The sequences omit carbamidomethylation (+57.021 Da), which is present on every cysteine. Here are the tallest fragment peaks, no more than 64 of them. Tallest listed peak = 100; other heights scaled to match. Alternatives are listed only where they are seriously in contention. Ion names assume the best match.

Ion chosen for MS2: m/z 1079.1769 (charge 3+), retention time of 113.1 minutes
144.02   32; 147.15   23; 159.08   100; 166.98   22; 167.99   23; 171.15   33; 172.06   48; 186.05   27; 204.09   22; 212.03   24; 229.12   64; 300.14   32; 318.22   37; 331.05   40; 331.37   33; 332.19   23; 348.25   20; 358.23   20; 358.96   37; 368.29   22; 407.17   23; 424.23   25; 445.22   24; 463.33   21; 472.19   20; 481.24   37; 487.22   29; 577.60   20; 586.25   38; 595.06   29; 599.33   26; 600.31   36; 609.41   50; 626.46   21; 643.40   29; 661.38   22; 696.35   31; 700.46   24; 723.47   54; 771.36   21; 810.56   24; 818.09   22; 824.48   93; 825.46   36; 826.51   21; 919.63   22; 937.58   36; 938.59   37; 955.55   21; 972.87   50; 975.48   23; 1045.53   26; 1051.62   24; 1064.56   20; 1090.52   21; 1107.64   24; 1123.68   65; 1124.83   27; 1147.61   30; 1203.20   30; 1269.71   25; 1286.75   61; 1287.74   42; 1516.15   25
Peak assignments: no ion series assigned
Peptide: no confident match
Measured neutral mass: 3234.509 Da

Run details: Enzyme: trypsin. Peptide fragmentation: HCD. Fragment tolerance: 0.5 m/z.